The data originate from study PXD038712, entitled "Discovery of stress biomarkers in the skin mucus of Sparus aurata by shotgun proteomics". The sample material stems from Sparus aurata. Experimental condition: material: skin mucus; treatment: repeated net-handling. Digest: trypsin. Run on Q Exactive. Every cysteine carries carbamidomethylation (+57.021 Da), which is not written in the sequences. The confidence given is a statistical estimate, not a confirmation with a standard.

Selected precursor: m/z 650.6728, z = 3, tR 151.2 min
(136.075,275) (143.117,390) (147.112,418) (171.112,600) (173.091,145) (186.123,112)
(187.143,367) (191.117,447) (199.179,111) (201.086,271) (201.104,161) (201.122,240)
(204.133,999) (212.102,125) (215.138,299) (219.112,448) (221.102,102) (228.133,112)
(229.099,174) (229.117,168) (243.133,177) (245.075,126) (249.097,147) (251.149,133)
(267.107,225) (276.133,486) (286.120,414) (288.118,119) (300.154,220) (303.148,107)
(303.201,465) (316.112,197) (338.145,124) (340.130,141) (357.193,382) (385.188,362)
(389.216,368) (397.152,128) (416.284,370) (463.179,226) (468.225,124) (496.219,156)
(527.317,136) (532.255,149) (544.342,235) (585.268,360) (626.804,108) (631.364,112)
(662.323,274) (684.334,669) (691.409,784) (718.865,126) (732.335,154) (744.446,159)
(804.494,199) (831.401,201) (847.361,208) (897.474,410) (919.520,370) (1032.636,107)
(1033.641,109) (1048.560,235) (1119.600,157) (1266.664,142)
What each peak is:
* 147.112 = y1
* 204.133 = y2
* 303.201 = y3
* 416.284 = y4
* 544.342 = y5
* 691.409 = y6
* 804.494 = y7
* 919.520 = y8
* 1048.560 = y9
* 1119.600 = y10
* 1266.664 = y11
* 171.112 = b2
* 300.154 = b3
* 585.268 = b6
* 684.334 = b7
* 831.401 = b8
* 186.123 = y2-H2O
* 527.317 = y5-NH3
* 143.117 = a2
* 173.091 = int AE-CO
* 191.117 = int FA-CO
* 201.086 = int AE
* 201.104 = int PM-CO
* 201.122 = int DI-CO
* 219.112 = int FA
* 229.099 = int PM
* 229.117 = int DI
* 245.075 = int ED
* 276.133 = int FQ
* 286.120 = int PMG
* 316.112 = int AED
* 385.188 = int PMGV
* 389.216 = int IFQ
* 463.179 = int FAED
* 532.255 = int PMGVF
Peptide candidates:
1) VAEPMGVFAEDIFQLVGK (near certain)
Molecular formula: C90H140N20O26S; Calculated monoisotopic mass: 1948.9968 Da; Error: -0.1 ppm; Source protein: N-acetylneuraminate-9-phosphate synthase (NANS, A0A671UX62); Protein positions: 316-333; Observed mass: 1948.997 Da; Residues the ladder does not order: V1-A2, P4-G6